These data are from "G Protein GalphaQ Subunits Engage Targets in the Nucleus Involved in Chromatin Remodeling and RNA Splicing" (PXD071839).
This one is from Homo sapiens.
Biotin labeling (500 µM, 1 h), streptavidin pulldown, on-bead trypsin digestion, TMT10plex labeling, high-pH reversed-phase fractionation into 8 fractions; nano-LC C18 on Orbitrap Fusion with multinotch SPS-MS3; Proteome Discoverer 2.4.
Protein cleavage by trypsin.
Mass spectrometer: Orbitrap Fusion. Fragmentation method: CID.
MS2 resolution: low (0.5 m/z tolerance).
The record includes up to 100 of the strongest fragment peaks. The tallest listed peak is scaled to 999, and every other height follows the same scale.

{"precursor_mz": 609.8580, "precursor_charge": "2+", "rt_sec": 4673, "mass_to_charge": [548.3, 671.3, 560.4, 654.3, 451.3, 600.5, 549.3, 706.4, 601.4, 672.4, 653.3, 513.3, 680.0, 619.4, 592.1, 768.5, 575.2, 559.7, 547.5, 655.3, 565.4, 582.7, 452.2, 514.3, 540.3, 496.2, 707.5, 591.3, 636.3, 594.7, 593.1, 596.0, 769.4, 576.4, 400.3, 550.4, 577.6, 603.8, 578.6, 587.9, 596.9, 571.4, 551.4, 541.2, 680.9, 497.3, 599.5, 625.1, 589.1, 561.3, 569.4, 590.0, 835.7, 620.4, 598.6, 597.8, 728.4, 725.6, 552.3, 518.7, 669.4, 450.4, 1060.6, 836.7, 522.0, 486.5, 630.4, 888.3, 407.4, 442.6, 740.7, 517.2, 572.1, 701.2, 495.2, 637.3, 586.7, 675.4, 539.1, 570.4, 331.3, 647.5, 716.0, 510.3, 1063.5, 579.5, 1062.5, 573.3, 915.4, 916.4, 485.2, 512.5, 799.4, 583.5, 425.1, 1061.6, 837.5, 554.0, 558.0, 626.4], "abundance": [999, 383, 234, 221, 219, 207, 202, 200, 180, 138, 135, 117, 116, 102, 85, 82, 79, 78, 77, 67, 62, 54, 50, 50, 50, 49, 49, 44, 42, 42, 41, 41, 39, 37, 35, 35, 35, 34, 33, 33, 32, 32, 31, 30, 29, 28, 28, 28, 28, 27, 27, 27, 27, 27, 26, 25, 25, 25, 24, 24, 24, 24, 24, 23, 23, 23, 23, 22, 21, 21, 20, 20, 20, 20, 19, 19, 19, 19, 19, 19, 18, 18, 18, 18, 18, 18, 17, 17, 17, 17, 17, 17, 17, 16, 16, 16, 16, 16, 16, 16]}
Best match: ANVDISAPK(tmtpro)
Match confidence: 99%
PTMs: a TMTpro tag on K9
Molecular formula: C47[13C]7H92N12[15N]2O17
Calculated monoisotopic mass: 1217.6940 Da
Precursor mass error: +6.1 ppm
Intensity explained: 52%
Bonds covered: 5 of 8
Source protein: Neuroblast differentiation-associated protein AHNAK (AHNAK, Q09666)
Protein positions: 1025-1033
Species: Homo sapiens
Precursor neutral mass: 1217.701 Da
Fragment annotation: 400.3 [b4]; 451.3 [y1]; 452.2 [y1 M+1]; 496.2 [b5-NH3]; 513.3 [b5]; 514.3 [b5 M+1]; 548.3 [y2]; 549.3 [y2 M+1]; 619.4 [y3]; 620.4 [y3 M+1]; 653.3 [b7-H2O]; 654.3 [b7-NH3]; 655.3 [b7-NH3 M+1]; 671.3 [b7]; 672.4 [b7 M+1]; 706.4 [y4]; 707.5 [y4 M+1]; 768.5 [b8]; 769.4 [b8 M+1]